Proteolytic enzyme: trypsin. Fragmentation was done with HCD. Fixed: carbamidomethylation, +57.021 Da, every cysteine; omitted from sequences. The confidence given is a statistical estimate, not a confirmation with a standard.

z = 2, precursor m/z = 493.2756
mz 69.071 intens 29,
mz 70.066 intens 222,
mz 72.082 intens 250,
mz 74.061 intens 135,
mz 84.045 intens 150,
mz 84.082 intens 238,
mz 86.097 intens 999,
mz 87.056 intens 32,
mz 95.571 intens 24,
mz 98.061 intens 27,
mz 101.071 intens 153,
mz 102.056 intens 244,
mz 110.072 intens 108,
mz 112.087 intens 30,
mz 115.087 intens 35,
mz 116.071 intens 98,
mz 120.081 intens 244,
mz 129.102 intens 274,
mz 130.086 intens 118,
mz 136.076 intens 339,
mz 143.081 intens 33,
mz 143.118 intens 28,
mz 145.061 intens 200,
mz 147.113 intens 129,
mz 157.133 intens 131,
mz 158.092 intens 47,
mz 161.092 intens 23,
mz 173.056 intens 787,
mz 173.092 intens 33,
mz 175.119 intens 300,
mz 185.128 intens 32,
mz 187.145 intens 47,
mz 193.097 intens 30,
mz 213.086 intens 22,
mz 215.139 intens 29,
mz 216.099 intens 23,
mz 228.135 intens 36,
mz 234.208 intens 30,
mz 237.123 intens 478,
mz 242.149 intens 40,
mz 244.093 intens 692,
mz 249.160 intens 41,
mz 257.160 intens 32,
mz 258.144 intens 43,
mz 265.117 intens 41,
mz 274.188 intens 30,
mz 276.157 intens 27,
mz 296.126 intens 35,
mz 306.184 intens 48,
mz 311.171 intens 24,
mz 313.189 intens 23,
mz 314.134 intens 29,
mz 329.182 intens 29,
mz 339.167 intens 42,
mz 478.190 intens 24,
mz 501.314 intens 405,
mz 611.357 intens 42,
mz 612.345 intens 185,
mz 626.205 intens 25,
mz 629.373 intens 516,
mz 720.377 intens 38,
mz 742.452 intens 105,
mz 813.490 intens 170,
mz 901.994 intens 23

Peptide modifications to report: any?
Yes, list carbamylation on the N-terminus.

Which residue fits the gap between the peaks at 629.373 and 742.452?
The step is 113.079; leucine or isoleucine (L/I) has residue mass 113.084 and matches it.

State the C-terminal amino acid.
Arginine, written R.

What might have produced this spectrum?
[Carbamyl]-EAIQGGIVR
Probability correct: 0.99

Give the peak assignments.
immonium L/I at 86.097; b1 at 173.056; b2 at 244.093; y6 at 629.373; y5 at 501.314; y1 at 175.119; immonium V at 72.082; immonium E at 102.056; a1 at 145.061; y6-NH3 at 612.345; y8 at 813.490; immonium Q at 101.071; immonium E-H2O at 84.045; int. AI-CO at 157.133; y7 at 742.452; y1-NH3 at 158.092; b3-H2O at 339.167; int. IQ at 242.149; int. GGI at 228.135; y2-NH3 at 257.160; int. AI at 185.128; y2 at 274.188; immonium R-NH3 at 112.087; a3 at 329.182; a2 at 216.099; int. AIQ at 313.189

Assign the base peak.
The peak at m/z 86.097 belongs to immonium L/I, i.e. the immonium ion of leucine or isoleucine.

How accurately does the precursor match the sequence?
The theoretical m/z is 493.2749, which gives an error of +1.4 ppm.

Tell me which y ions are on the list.
y1, y2, y5, y6, y7 and y8.